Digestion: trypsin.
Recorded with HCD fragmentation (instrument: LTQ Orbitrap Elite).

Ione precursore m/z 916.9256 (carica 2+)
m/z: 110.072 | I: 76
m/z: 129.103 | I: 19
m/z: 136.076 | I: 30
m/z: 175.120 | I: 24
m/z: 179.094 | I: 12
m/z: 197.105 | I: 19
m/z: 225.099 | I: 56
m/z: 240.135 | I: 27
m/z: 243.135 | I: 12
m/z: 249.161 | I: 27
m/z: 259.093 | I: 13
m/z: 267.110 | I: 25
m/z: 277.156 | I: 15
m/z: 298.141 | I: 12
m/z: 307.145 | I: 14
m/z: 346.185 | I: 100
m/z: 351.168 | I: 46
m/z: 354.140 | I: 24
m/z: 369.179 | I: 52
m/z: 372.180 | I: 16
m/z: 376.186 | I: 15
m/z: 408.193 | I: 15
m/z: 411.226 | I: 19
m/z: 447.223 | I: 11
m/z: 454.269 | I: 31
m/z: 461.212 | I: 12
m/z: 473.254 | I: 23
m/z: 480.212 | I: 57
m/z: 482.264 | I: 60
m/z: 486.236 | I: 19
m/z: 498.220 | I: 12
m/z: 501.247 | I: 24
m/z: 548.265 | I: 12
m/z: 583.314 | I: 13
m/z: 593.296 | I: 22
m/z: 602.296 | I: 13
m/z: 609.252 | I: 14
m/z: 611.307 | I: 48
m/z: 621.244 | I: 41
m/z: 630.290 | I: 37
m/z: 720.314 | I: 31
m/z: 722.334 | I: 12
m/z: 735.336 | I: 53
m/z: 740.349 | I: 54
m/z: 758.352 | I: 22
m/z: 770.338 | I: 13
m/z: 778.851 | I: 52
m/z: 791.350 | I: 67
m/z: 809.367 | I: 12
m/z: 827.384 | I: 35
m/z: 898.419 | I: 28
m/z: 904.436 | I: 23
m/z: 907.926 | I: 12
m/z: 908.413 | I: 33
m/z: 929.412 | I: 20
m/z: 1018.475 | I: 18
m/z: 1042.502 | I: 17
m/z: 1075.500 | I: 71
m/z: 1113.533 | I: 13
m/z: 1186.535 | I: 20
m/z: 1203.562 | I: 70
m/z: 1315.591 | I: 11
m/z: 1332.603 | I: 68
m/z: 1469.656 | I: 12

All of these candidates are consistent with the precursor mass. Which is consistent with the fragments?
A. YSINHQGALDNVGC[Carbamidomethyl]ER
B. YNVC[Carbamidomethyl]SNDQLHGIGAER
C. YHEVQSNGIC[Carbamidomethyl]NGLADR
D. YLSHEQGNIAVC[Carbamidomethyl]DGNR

D; YLSHEQGNIAVC[Carbamidomethyl]DGNR. The number of matched b and y ions is 3 for A, 1 for B, 1 for C and 21 for D.

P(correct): 0.99
Marked peaks: immonium H (110.072), immonium Y (136.076), y1 (175.120), SH-CO internal (197.105), SH internal (225.099), a2 (249.161), HE internal (267.110), b2 (277.156), y3 (346.185), SHE internal (354.140), y4 (461.212), a4 (473.254), b4 (501.247), b10-H2O++ (548.265), a5 (602.296), y5 (621.244), b5 (630.290), y6 (720.314), y13++ (735.336), b6 (758.352), y14-NH3++ (770.338), y14++ (778.851), y7 (791.350), y8 (904.436), precursor-H2O++ (907.926), precursor-NH3++ (908.413), b8 (929.412), y9 (1018.475), b9 (1042.502), y10 (1075.500), b10 (1113.533), y11-NH3 (1186.535), y11 (1203.562), y12 (1332.603), y13 (1469.656)